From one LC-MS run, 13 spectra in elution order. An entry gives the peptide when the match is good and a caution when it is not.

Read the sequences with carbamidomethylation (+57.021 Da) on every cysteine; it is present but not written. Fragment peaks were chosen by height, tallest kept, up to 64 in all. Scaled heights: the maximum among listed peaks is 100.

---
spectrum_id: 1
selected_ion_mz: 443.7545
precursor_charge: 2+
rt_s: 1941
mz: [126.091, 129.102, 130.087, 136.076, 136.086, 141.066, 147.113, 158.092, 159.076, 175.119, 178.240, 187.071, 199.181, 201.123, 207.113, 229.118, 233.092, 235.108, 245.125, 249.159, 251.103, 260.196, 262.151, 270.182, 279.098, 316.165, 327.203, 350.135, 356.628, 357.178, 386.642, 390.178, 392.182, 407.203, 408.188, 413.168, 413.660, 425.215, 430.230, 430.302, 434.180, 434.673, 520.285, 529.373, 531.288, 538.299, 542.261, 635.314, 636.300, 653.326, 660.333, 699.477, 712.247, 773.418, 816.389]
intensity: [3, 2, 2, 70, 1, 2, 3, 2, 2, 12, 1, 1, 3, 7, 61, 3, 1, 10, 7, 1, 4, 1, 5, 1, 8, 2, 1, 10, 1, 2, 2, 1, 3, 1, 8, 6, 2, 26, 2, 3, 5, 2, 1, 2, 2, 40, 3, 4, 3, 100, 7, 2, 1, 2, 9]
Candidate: LLEEINR
Confidence: 0.90
Alternative assignments: none in contention
Modifications: none
Explained peaks:
m/z 158.092: y1-NH3
m/z 175.119: y1
m/z 199.181: a2
m/z 531.288: y4
m/z 660.333: y5
m/z 773.418: y6

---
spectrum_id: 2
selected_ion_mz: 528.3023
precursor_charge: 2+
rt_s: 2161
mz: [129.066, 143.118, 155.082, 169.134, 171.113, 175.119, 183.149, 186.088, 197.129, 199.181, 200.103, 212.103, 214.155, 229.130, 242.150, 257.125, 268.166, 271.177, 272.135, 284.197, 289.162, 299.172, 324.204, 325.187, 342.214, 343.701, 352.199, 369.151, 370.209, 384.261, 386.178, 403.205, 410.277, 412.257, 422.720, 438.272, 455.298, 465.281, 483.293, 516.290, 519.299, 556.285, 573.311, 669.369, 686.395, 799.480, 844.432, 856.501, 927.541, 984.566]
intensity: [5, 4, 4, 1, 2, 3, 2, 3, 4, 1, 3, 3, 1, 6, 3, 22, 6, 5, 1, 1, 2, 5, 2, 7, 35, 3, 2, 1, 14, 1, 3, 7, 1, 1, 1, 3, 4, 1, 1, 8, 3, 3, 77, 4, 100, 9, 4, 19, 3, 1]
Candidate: AGAGIIGINNR
Confidence: 0.99
Alternative assignments: none in contention
Modifications: none
Explained peaks:
m/z 129.066: b2
m/z 143.118: int. GI-CO
m/z 171.113: int. GI
m/z 175.119: y1
m/z 186.088: int. GAG
m/z 200.103: b3
m/z 229.130: a4
m/z 242.150: int. AGI
m/z 257.125: b4
m/z 272.135: y2-NH3
m/z 284.197: int. GII
m/z 289.162: y2
m/z 299.172: int. GAGI
m/z 342.214: a5
m/z 343.701: y6^2
m/z 352.199: b5-H2O
m/z 370.209: b5
m/z 386.178: y3-NH3
m/z 403.205: y3
m/z 455.298: a6
m/z 465.281: b6-H2O
m/z 483.293: b6
m/z 516.290: y4
m/z 519.299: p-H2O^2
m/z 556.285: y5-NH3
m/z 573.311: y5
m/z 669.369: y6-NH3
m/z 686.395: y6
m/z 799.480: y7
m/z 856.501: y8
m/z 927.541: y9
m/z 984.566: y10

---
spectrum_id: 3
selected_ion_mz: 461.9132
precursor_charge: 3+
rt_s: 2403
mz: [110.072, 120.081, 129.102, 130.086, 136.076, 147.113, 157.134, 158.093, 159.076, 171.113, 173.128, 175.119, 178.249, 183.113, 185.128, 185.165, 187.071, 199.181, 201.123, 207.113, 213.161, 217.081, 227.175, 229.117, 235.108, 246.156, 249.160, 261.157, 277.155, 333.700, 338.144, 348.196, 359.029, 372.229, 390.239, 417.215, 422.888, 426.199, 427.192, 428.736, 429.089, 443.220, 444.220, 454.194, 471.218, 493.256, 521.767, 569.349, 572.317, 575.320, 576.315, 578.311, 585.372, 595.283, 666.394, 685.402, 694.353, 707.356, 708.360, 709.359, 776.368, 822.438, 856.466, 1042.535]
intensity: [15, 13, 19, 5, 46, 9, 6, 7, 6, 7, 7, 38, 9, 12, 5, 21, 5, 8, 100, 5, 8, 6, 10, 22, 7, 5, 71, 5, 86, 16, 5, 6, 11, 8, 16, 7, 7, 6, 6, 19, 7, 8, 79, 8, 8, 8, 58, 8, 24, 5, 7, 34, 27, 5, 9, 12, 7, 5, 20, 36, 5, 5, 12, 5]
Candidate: DLIGEGNLKPGDR
Confidence: 0.99
Alternative assignments: none in contention
Modifications: none
Explained peaks:
m/z 158.093: y1-NH3
m/z 175.119: y1
m/z 201.123: a2
m/z 229.117: b2
m/z 427.192: y4-NH3
m/z 428.736: y8^2
m/z 444.220: y4
m/z 493.256: y9^2
m/z 521.767: y10^2
m/z 572.317: y5
m/z 578.311: y11^2
m/z 685.402: y6
m/z 856.466: y8
m/z 1042.535: y10

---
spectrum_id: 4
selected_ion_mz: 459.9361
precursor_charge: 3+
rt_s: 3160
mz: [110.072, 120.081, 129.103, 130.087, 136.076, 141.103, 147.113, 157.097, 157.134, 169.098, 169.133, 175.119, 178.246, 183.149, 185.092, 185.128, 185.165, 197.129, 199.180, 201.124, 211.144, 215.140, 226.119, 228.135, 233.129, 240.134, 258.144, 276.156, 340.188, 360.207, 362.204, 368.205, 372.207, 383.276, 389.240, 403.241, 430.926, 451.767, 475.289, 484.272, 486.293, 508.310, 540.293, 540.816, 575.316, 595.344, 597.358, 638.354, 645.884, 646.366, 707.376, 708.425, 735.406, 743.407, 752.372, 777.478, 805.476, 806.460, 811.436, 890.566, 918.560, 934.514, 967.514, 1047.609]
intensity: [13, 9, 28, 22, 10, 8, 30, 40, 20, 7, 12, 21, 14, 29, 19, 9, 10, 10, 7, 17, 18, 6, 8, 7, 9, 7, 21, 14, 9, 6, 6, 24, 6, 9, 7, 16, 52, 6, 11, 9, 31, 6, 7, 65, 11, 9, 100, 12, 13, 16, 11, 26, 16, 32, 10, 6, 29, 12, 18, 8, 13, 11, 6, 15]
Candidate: SPLLRPPMPLEK
Confidence: 0.99
Alternative assignments: none in contention
Modifications: none
Explained peaks:
m/z 129.103: y1-H2O
m/z 130.087: y1-NH3
m/z 147.113: y1
m/z 157.097: a2
m/z 185.092: b2
m/z 258.144: y2-H2O
m/z 276.156: y2
m/z 340.188: int. PLE
m/z 383.276: int. LLR
m/z 389.240: y3
m/z 430.926: y11^3
m/z 484.272: y8^2
m/z 486.293: y4
m/z 540.816: y9^2
m/z 597.358: y10^2
m/z 645.884: y11^2
m/z 811.436: y7

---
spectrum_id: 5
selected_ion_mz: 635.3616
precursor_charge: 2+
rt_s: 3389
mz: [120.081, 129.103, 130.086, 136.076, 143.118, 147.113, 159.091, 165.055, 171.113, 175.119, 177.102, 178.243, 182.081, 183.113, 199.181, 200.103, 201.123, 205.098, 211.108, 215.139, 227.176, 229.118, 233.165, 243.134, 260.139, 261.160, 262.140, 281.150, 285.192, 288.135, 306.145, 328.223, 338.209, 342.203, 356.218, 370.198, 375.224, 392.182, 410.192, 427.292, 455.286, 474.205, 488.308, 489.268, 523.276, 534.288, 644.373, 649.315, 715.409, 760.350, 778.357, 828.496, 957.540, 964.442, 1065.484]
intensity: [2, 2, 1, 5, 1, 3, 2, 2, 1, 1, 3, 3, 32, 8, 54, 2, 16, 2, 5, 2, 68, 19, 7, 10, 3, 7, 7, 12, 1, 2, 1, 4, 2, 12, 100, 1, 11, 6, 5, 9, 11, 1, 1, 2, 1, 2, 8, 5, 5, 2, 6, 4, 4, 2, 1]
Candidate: AAGLELAPTGTLR
Confidence: 0.90
Alternative assignments: none in contention
Modifications: none
Explained peaks:
m/z 175.119: y1
m/z 200.103: b3
m/z 644.373: y6
m/z 715.409: y7
m/z 828.496: y8
m/z 957.540: y9

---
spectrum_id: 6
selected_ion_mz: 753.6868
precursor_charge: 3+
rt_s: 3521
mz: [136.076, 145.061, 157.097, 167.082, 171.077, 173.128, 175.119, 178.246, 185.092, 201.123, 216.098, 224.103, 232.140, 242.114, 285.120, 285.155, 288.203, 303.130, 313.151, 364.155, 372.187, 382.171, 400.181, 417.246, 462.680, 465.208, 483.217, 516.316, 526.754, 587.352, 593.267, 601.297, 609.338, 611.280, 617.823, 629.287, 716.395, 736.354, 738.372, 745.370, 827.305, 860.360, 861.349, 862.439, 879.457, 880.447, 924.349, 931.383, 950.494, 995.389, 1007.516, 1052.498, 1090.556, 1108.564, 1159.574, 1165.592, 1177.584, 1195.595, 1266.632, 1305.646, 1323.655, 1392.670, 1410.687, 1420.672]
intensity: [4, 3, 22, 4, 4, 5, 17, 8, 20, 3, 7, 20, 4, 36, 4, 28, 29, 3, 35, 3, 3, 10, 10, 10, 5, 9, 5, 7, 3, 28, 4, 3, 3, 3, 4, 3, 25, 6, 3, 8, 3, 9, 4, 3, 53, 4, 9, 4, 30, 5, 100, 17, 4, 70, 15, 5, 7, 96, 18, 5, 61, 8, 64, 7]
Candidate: TALSHVEAGADIVAPSDMM[+15.9949]DGR
Confidence: 0.50
Alternative assignments: TALSHVEAGADIVAPSDM[+15.9949]MDGR (0.35)
Explained peaks (first sequence):
m/z 175.119: y1
m/z 232.140: y2
m/z 462.680: y8^2
m/z 526.754: b11^2
m/z 609.338: b6
m/z 738.372: b7
m/z 827.305: y7
m/z 860.360: y8-CH4SO
m/z 924.349: y8
m/z 995.389: y9
m/z 1052.498: b11
m/z 1165.592: b12

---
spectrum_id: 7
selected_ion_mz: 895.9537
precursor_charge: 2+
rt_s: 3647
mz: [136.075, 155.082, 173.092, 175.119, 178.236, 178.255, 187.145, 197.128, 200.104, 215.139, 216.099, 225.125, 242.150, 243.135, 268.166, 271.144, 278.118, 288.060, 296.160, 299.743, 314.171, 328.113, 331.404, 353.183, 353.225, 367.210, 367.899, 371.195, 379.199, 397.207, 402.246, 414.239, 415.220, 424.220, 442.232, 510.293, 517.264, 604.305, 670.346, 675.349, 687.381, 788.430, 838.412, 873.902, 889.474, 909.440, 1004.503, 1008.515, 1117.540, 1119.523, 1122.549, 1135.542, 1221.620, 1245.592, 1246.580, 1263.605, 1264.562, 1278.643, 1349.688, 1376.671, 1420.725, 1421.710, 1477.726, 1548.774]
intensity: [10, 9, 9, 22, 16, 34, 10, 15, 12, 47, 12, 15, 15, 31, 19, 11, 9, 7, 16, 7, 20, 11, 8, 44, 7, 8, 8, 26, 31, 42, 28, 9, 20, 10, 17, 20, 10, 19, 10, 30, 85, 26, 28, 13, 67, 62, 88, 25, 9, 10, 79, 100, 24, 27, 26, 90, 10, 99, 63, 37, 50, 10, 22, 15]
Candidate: ELQAAGVNVAYASDNIR
Confidence: 0.99
Alternative assignments: none in contention
Modifications: none
Explained peaks:
m/z 136.075: imm(Y)
m/z 175.119: y1
m/z 200.104: int. QA
m/z 215.139: a2
m/z 225.125: b2-H2O
m/z 242.150: int. LQ
m/z 243.135: b2
m/z 353.183: b3-H2O
m/z 371.195: b3
m/z 402.246: y3
m/z 414.239: a4
m/z 424.220: b4-H2O
m/z 442.232: b4
m/z 517.264: y4
m/z 604.305: y5
m/z 675.349: y6
m/z 838.412: y7
m/z 909.440: y8
m/z 1008.515: y9
m/z 1122.549: y10
m/z 1221.620: y11
m/z 1278.643: y12
m/z 1349.688: y13
m/z 1420.725: y14
m/z 1548.774: y15
Likely co-fragmented peptide: EIATLQMDTTPSTINR/2 at m/z 895.95, with b3 314.171, b4 415.220, y6 687.381, y7 788.430, y8 889.474, y9 1004.503, y10 1135.542, y11 1263.605, y13 1477.726

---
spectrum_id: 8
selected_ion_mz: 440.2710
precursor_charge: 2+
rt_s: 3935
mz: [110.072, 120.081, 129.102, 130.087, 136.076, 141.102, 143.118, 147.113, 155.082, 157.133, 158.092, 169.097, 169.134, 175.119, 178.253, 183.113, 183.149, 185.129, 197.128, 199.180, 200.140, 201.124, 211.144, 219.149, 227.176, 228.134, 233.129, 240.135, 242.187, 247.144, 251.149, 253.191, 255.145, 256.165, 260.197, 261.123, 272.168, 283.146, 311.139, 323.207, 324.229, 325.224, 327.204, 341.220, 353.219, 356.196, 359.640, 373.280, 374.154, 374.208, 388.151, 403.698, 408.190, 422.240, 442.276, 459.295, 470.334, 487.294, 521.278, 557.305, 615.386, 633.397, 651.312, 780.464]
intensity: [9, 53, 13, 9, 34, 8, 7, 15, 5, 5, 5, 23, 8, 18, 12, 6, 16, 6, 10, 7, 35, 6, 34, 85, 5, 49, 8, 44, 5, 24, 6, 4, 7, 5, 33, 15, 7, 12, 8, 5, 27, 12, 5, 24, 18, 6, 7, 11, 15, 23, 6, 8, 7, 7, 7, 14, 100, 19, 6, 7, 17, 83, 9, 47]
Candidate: VFYPLLK
Confidence: 0.99
Alternative assignments: none in contention
Modifications: none
Explained peaks:
m/z 120.081: imm(F)
m/z 129.102: y1-H2O
m/z 130.087: y1-NH3
m/z 136.076: imm(Y)
m/z 147.113: y1
m/z 183.149: int. PL-CO
m/z 199.180: int. LL-CO
m/z 211.144: int. PL
m/z 219.149: a2
m/z 227.176: int. LL
m/z 233.129: int. YP-CO
m/z 242.187: y2-H2O
m/z 247.144: b2
m/z 260.197: y2
m/z 261.123: int. YP
m/z 283.146: int. FY-CO
m/z 311.139: int. FY
m/z 324.229: int. PLL
m/z 373.280: y3
m/z 374.208: int. YPL
m/z 408.190: int. FYP
m/z 470.334: y4
m/z 487.294: int. YPLL
m/z 521.278: int. FYPL
m/z 633.397: y5
m/z 780.464: y6

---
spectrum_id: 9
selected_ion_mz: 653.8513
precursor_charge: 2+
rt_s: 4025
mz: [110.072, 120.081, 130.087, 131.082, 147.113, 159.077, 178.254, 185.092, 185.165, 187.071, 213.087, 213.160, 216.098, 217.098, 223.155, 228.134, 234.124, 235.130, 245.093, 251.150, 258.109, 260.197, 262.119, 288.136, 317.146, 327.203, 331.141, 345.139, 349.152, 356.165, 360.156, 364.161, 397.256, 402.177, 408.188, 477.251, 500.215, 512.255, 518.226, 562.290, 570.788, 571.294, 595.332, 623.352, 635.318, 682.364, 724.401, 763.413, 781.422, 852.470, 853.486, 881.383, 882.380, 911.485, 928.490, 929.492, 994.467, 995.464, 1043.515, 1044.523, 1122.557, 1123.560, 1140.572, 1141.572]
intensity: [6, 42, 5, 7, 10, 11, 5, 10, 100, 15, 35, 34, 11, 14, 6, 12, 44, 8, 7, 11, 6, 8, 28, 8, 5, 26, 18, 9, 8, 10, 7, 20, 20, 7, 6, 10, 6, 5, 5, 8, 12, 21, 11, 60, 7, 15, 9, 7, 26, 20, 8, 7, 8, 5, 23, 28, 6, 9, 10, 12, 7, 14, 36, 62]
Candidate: [-17.0265]-QLMVGLSPSHVR
Confidence: 0.90
Alternative assignments: none in contention
Modifications: cyclisation to pyroglutamate on the N-terminus
Explained peaks:
m/z 110.072: imm(H)
m/z 356.165: b3
m/z 512.255: b5
m/z 595.332: y5
m/z 682.364: y6
m/z 852.470: y8
Likely co-fragmented peptide: VINFSAGEPDFGTPEHIK/3 at m/z 653.33, with y1 147.113, b2 213.160, y2 260.197, b3 327.203, y3 397.256, y5 623.352, y6 724.401, y7 781.422, y8 928.490, y9 1043.515, y10 1140.572

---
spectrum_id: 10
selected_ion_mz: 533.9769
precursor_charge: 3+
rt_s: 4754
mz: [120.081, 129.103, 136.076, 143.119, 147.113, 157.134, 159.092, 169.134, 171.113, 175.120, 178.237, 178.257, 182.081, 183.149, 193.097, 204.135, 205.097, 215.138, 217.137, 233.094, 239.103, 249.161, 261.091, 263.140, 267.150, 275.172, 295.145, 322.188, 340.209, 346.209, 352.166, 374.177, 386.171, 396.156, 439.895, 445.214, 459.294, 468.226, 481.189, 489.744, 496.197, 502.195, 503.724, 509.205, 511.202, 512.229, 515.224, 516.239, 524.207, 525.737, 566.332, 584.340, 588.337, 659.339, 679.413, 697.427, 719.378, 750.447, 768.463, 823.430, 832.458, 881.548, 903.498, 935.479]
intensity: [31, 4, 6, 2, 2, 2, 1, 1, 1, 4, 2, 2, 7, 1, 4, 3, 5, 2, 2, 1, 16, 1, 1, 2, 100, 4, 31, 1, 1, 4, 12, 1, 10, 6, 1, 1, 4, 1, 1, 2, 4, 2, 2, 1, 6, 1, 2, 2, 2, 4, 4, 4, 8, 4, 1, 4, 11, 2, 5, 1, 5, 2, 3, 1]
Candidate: GTKPVTIALMEIAAGK
Confidence: 0.99
Alternative assignments: none in contention
Modifications: none
Explained peaks:
m/z 129.103: y1-H2O
m/z 147.113: y1
m/z 204.135: y2
m/z 275.172: y3
m/z 340.209: b7-H2O^2
m/z 346.209: y4
m/z 459.294: y5
m/z 566.332: b6-H2O
m/z 584.340: b6
m/z 588.337: y6
m/z 679.413: b7-H2O
m/z 697.427: b7
m/z 719.378: y7
m/z 750.447: b8-H2O
m/z 768.463: b8
m/z 832.458: y8
m/z 881.548: b9
m/z 903.498: y9

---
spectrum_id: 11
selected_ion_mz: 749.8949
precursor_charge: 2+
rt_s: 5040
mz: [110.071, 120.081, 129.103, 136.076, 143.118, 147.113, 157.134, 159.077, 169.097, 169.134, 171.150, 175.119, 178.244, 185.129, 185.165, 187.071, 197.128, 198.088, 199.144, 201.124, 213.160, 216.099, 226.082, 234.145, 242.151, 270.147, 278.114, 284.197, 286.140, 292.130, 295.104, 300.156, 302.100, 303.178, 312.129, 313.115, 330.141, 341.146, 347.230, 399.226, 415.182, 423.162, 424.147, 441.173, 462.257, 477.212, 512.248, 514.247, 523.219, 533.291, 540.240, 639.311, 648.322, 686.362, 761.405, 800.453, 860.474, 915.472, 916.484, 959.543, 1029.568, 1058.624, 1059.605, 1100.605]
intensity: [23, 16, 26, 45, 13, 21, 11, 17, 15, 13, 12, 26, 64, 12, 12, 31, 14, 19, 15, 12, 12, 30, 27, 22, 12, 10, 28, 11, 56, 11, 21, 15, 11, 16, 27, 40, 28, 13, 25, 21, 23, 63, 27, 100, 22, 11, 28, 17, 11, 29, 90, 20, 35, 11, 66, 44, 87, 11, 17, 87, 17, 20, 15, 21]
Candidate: [-17.0265]-QNSQVVVLDADLSK
Confidence: 0.99
Alternative assignments: none in contention
Modifications: cyclisation to pyroglutamate on the N-terminus
Explained peaks:
m/z 129.103: y1-H2O
m/z 147.113: y1
m/z 159.077: int. DA-CO
m/z 171.150: int. VV-CO
m/z 185.165: int. VL-CO
m/z 187.071: int. DA
m/z 198.088: a2
m/z 199.144: int. VV
m/z 201.124: int. LS
m/z 213.160: int. VL
m/z 216.099: int. SQ
m/z 226.082: b2
m/z 234.145: y2
m/z 295.104: b3-H2O
m/z 300.156: int. LDA
m/z 302.100: int. DAD
m/z 312.129: int. NSQ-H2O
m/z 313.115: b3
m/z 330.141: int. NSQ
m/z 347.230: y3
m/z 399.226: int. VLDA
m/z 415.182: int. LDAD
m/z 423.162: b4-H2O
m/z 424.147: b4-NH3
m/z 441.173: b4
m/z 462.257: y4
m/z 512.248: a5
m/z 523.219: b5-NH3
m/z 533.291: y5
m/z 540.240: b5
m/z 639.311: b6
m/z 648.322: y6
m/z 761.405: y7
m/z 860.474: y8
m/z 959.543: y9

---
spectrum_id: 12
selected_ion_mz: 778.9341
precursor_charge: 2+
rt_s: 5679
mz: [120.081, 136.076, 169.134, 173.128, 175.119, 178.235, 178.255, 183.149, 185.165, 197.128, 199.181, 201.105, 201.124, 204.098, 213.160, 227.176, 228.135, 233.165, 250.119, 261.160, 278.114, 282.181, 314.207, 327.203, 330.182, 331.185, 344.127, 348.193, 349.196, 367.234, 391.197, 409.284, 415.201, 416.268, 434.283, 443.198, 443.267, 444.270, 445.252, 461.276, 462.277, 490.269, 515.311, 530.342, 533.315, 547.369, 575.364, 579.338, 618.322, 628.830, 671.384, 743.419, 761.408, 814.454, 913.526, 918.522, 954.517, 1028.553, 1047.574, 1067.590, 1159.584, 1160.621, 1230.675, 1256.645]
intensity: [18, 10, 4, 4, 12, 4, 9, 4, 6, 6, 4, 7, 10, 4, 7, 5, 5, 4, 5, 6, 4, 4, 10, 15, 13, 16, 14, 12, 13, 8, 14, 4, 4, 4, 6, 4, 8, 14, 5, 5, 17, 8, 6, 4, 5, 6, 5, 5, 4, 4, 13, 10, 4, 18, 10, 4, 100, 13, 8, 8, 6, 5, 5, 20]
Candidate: VLNYLPWPATNIR
Confidence: 0.99
Alternative assignments: none in contention
Modifications: none
Explained peaks:
m/z 136.076: imm(Y)
m/z 175.119: y1
m/z 185.165: a2
m/z 213.160: b2
m/z 327.203: b3
m/z 391.197: int. LNY
m/z 490.269: b4
m/z 671.384: y6
m/z 954.517: y8
m/z 1230.675: y10

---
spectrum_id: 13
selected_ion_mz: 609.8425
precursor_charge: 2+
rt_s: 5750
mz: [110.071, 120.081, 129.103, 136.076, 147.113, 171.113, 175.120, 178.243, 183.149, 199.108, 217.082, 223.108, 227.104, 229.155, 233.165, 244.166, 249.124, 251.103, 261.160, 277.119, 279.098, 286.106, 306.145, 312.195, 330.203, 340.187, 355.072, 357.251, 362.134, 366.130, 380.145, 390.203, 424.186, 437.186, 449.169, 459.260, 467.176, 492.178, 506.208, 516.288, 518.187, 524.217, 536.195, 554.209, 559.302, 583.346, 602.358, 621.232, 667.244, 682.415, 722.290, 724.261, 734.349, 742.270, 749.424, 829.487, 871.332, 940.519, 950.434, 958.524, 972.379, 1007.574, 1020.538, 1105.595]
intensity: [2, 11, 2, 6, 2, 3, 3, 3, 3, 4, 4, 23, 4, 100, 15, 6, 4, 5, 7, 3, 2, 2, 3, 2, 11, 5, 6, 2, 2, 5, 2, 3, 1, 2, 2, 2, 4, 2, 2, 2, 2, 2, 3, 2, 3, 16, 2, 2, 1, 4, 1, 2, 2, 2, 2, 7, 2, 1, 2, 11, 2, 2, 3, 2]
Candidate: LFEFVPELPK
Confidence: 0.99
Alternative assignments: none in contention
Modifications: none
Explained peaks:
m/z 120.081: imm(F)
m/z 129.103: y1-H2O
m/z 147.113: y1
m/z 233.165: a2
m/z 244.166: y2
m/z 261.160: b2
m/z 340.187: int. PEL
m/z 357.251: y3
m/z 390.203: b3
m/z 424.186: int. FEF
m/z 583.346: y5
m/z 682.415: y6
m/z 829.487: y7
m/z 940.519: y8-H2O
m/z 958.524: y8
m/z 1105.595: y9

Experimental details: Species sampled: Moorella thermoacetica ATCC 39073. Sample details: strain: ATCC 39073. The peptides come from proteins digested with trypsin. The measurements used Orbitrap Fusion Lumos as the mass spectrometer and HCD for fragmentation.